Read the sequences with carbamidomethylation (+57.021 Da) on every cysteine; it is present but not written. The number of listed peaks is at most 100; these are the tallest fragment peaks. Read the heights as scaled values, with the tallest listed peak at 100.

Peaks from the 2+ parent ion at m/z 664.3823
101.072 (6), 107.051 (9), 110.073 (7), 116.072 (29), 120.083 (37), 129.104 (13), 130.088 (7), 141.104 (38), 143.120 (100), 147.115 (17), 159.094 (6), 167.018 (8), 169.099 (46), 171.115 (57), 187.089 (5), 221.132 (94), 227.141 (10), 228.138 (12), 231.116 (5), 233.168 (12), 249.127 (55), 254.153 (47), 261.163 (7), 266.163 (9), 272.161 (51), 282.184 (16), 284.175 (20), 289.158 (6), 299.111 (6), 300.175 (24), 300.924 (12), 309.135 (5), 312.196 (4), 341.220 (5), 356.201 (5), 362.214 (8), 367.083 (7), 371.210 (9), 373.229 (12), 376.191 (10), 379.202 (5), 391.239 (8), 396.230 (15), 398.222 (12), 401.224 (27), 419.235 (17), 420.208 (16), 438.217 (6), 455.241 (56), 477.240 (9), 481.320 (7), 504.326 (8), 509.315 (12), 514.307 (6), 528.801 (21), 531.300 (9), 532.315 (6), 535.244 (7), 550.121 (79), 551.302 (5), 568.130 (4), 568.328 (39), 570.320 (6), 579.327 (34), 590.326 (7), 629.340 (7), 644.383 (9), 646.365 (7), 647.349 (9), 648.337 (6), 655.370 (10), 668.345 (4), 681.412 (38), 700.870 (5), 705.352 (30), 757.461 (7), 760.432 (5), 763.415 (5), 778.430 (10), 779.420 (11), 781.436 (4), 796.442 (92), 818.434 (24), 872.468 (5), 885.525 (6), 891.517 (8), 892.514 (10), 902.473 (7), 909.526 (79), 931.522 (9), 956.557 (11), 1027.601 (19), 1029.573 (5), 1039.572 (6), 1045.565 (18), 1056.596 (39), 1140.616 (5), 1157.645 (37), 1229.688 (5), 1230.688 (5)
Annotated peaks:
110.073 → imm(H)
120.083 → imm(F)
129.104 → y1-H2O
130.088 → y1-NH3
143.120 → a2
147.115 → y1
171.115 → b2
221.132 → TF-CO internal
231.116 → TF-H2O internal
233.168 → FL-CO internal
249.127 → TF internal
254.153 → b3-H2O
261.163 → FL internal
266.163 → y2-H2O
272.161 → b3
284.175 → y2
309.135 → GNH internal
362.214 → ITF internal
376.191 → FLD internal
391.239 → a4
398.222 → y3
401.224 → b4-H2O
419.235 → b4
438.217 → y4-NH3
455.241 → y4
477.240 → TFLD internal
504.326 → a5
514.307 → b5-H2O
528.801 → y9^2
532.315 → b5
551.302 → y5-NH3
568.328 → y5
570.320 → y10-H2O^2
579.327 → y10^2
629.340 → b6-H2O
647.349 → b6
655.370 → parent-H2O^2
681.412 → y6
760.432 → b7
778.430 → y7-H2O
779.420 → y7-NH3
796.442 → y7
891.517 → y8-H2O
909.526 → y8
1039.572 → y9-NH3
1056.596 → y9
1140.616 → y10-NH3
1157.645 → y10
Call: GITFLDLLGNHK
Est. probability: 99%
Other candidates: none
Chemical formula: C61H98N16O17; Explained intensity: 65%; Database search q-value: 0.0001; Observed mass: 1326.750 Da

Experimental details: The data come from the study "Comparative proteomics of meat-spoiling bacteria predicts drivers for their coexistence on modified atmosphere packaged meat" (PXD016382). Recorded for this sample: material: bacterial cells; medium: meat simulation medium; time: exponential growth phase. Digest: trypsin. Fragmentation was carried out by HCD, with Q Exactive HF-X as the instrument.